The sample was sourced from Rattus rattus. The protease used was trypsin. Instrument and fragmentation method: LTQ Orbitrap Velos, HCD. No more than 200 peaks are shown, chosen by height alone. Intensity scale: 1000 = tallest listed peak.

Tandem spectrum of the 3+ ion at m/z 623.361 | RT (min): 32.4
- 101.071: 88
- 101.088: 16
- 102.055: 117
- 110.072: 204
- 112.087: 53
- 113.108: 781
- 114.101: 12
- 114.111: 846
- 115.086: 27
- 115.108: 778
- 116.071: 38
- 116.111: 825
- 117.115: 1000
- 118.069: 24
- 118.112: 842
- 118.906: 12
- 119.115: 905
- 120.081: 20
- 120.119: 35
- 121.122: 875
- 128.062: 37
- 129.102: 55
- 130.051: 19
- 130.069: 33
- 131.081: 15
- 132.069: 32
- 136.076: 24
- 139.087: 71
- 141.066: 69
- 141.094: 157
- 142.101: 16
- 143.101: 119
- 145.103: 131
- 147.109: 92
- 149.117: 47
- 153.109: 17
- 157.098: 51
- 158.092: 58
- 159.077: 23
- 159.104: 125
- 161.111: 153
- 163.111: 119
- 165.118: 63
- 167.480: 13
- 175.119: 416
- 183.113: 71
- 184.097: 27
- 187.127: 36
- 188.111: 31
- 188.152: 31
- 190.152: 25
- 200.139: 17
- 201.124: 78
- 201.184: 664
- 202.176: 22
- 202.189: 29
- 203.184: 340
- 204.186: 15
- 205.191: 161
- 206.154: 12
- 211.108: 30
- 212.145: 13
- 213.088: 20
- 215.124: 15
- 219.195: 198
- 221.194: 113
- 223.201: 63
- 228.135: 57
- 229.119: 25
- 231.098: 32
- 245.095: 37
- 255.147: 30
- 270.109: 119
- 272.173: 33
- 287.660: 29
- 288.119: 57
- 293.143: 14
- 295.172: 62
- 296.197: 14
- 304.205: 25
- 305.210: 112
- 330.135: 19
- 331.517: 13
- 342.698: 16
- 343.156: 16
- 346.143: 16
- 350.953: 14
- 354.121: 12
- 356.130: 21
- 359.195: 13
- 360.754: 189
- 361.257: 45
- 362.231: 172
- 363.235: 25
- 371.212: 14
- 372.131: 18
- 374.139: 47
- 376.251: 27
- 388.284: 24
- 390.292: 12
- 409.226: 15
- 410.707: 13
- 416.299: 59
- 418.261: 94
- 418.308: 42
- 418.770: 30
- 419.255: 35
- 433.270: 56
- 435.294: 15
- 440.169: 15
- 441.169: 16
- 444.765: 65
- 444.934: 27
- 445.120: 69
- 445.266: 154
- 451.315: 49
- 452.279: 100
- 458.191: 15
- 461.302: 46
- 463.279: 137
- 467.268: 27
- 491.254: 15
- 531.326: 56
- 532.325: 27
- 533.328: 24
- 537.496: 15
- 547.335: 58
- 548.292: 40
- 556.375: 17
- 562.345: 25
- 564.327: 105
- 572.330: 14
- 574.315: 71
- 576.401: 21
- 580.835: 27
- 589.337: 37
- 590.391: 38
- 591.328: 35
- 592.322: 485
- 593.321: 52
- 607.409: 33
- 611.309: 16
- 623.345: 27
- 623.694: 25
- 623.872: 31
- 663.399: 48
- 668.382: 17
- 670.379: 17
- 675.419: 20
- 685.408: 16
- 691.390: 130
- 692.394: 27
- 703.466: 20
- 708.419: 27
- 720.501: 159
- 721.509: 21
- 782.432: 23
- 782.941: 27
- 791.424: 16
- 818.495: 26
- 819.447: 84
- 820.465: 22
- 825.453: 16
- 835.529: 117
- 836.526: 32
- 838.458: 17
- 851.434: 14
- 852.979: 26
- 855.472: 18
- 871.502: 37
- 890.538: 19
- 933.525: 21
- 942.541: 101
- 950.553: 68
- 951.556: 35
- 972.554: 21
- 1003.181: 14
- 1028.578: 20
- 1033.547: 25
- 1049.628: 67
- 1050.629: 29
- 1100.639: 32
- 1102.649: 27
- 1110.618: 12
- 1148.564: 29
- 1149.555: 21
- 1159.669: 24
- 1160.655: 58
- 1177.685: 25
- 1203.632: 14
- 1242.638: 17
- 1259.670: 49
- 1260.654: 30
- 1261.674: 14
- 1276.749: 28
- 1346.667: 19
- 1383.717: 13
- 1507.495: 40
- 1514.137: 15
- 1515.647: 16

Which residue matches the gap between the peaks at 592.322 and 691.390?
Gap: 99.068 | Match: valine (V) | Residue mass: 99.068

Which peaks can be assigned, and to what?
175.119 y1 +R, 607.409 y2 +K[iTRAQ8plex], 304.205 y2^2, 720.501 y3 +I, 360.754 y3^2, 835.529 y4 +D, 418.261 y4^2, 950.553 y5 +D, 1049.628 y6 +V, 1177.685 y7 +Q, 589.337 y7^2, 1276.749 y8 +V, 362.231 b1 +[iTRAQ8plex]-G, 463.279 b2 +T, 592.322 b3 +E, 691.390 b4 +V, 819.447 b5 +Q, 1033.547 b7 +VD, 1148.564 b8 +D, 1261.674 b9 +I, 158.092 y1-NH3, 590.391 y2-NH3, 703.466 y3-NH3, 818.495 y4-NH3, 933.525 y5-NH3, 467.268 y5-NH3^2, 1159.669 y7-H2O, 1160.655 y7-NH3, 580.835 y7-NH3^2, 445.266 b2-H2O, 574.315 b3-H2O, 838.458 b10-H2O^2, 435.294 a2, 564.327 a3, 663.399 a4, 343.156 internal QVD, 458.191 internal QVDD, 101.071 immonium Q, 102.055 immonium E, 112.087 immonium R-NH3, 305.210 whole tag, 113.108 reporter, 114.101 reporter, 114.111 reporter, 115.108 reporter, 116.111 reporter, 117.115 reporter, 118.112 reporter, 119.115 reporter, 120.119 reporter, 121.122 reporter, 361.257 y3^2 M+1, 363.235 b1 M+1, 418.770 y4^2 M+1, 593.321 b3 M+1, 692.394 b4 M+1, 721.509 y3 M+1, 836.526 y4 M+1, 951.556 y5 M+1, 1050.629 y6 M+1, 1149.555 b8 M+1

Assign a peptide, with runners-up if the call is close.
[iTRAQ8plex]-GTEVQVDDIK[iTRAQ8plex]R - confident

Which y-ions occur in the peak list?
y1, y2, y3, y4, y5, y6, y7 and y8.

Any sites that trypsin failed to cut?
1; cleavage was missed after K10.

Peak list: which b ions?
b1, b2, b3, b4, b5, b7, b8 and b9.